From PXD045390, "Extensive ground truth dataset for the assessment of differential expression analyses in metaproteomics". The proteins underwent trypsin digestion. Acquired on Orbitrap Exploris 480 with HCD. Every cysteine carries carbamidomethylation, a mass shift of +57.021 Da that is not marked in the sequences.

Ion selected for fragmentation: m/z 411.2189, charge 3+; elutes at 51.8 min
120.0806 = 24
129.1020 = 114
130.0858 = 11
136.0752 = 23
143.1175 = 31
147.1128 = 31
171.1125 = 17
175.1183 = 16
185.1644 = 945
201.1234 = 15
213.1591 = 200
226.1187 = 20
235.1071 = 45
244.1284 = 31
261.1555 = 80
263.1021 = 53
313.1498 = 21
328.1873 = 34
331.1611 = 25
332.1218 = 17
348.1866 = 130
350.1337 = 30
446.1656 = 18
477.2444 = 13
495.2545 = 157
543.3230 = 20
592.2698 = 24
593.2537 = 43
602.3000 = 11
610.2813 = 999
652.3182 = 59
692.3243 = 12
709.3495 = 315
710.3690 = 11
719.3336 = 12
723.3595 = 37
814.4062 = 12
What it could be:
1. KNMDLSPTGIR [0.90]
Modifications: none; Formula: C51H90N16O17S; Monoisotopic mass: 1230.6391 Da; Precursor mass error: -3.4 ppm; Explained intensity: 6%; Measured neutral mass: 1230.635 Da
Fragment ions:
mz,ion
175.12,y1
226.12,b2-NH3
495.25,y9++
543.32,y5
602.30,b5